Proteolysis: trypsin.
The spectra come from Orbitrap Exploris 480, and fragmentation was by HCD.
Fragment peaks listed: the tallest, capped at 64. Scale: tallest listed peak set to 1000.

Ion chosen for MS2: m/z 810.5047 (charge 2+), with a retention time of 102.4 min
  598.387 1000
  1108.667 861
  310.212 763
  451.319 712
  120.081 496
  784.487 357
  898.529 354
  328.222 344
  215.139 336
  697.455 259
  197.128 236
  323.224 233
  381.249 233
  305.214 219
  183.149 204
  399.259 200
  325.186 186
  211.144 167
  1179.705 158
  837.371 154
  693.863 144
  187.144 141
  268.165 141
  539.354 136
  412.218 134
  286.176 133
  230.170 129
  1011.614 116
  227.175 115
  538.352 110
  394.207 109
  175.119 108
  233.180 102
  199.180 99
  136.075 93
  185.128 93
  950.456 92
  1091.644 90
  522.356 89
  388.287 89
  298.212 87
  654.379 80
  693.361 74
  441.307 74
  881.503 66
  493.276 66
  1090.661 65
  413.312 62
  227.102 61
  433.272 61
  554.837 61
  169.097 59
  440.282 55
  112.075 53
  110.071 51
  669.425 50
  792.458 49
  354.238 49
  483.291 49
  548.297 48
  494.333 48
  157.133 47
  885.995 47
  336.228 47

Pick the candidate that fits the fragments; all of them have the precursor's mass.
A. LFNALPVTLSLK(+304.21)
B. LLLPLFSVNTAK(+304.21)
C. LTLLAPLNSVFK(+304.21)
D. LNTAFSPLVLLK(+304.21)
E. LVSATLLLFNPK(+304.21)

Choose C, LTLLAPLNSVFK(+304.21).

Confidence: 0.99
Ion assignments:
immonium F: 120.081
int LA-CO: 157.133
int AP: 169.097
int PL-CO: 183.149
int LA: 185.128
a2: 187.144
b2-H2O: 197.128
int LL-CO: 199.180
int PL: 211.144
b2: 215.139
int LL: 227.175
int LLA: 298.212
whole tag: 305.214
b3-H2O: 310.212
int PLN: 325.186
b3: 328.222
int TLLA: 399.259
int PLNS: 412.218
a4: 413.312
b4: 441.307
y1: 451.319
b5-H2O: 494.333
y7²⁺: 554.837
y2: 598.387
y3: 697.455
y4: 784.487
y5-NH3: 881.503
y5: 898.529
y6: 1011.614
y7-H2O: 1090.661
y7-NH3: 1091.644
y7: 1108.667
y8: 1179.705